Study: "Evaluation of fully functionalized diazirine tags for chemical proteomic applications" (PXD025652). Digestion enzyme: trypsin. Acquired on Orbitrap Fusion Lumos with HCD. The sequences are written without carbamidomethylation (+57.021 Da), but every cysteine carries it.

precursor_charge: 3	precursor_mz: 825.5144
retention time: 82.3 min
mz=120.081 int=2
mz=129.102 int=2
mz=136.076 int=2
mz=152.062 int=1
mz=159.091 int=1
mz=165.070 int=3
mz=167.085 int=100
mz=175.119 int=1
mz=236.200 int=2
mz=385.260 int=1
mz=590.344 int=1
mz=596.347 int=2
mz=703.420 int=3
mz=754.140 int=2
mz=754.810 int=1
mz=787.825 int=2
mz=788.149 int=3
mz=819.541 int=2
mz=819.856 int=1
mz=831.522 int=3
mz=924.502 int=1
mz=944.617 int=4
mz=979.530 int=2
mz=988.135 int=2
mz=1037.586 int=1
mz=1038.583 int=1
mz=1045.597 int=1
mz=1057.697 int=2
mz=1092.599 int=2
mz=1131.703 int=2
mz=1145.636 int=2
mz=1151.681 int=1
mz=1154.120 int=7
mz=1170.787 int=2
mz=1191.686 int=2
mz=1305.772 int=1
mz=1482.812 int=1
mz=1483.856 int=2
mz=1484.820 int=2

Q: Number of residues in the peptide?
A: 22 residues long.

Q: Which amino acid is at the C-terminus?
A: Arginine, written R.

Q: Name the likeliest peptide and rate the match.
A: LTGDLSHLAAIVILLLKIWKTR - confident

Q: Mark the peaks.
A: 944.617 [y7], 703.420 [y5], 831.522 [y6], 1191.686 [b12], 819.541 [y14++], 1057.697 [y8], 1092.599 [b11], 979.530 [b10], 988.135 [y17++], 787.825 [y21+++], 596.347 [b12++], 1170.787 [y9], 754.140 [y20+++], 175.119 [y1], 590.344 [y4], 159.091 [imm. W], 819.856 [precursor-NH3+++]